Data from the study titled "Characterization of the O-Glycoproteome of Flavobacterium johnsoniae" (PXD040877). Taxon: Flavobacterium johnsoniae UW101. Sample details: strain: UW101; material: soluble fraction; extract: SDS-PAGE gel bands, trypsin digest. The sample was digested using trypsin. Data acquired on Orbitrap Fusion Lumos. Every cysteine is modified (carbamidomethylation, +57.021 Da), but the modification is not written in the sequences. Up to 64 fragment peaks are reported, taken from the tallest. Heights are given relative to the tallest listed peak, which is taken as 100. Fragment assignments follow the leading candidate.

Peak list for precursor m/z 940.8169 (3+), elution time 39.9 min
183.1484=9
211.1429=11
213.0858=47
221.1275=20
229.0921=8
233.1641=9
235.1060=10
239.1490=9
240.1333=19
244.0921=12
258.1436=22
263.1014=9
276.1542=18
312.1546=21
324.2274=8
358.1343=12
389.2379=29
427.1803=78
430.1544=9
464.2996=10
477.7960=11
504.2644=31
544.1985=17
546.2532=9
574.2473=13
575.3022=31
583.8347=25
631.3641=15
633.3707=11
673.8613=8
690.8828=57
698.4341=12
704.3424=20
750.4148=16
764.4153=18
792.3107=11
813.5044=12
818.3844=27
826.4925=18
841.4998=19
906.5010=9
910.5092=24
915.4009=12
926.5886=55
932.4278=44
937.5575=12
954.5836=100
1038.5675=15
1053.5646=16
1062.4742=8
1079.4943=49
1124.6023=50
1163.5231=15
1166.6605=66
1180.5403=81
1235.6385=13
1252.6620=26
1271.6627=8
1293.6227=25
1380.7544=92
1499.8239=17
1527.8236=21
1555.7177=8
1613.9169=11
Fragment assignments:
y2 +EK 276.1542
y3 +L 389.2379
y4 +D 504.2644
y5 +A 575.3022
y6 +E 704.3424
y7 +N 818.3844
y8 +N 932.4278
y9 +F 1079.4943
y10 +T 1180.5403
y11 +I 1293.6227
y13 +DF 1555.7177
b5 631.3641
b7 +PL 841.4998
b8 +L 954.5836
b8^2+ 477.7960
b10 +PD 1166.6605
b10^2+ 583.8347
b11^2+ +V 633.3707
b12 +D 1380.7544
b12^2+ 690.8828
b13 +F 1527.8236
b13^2+ 764.4153
y2-H2O 258.1436
y8-NH3 915.4009
y9-NH3 1062.4742
y10-NH3 1163.5231
b2-H2O 239.1490
b2-NH3 240.1333
b8-NH3 937.5575
a7 813.5044
a8 926.5886
a13 1499.8239
PL-CO internal 183.1484
PL internal 211.1429
PD internal 213.0858
NN internal 229.0921
DF-CO internal 235.1060
NE internal 244.0921
DF internal 263.1014
PDV internal 312.1546
PLL internal 324.2274
NNE internal 358.1343
PDVD internal 427.1803
NEAD internal 430.1544
PDVDF internal 574.2473
Interpretation: KQAFRPLLPDVDFITFNNEADLEK [99%]
Mass error: -7.3 ppm
Backbone bonds with an ion: 16 of 23
Source protein: Aminotransferase (Fjoh_2591, A5FGQ7)
Neutral mass: 2819.429 Da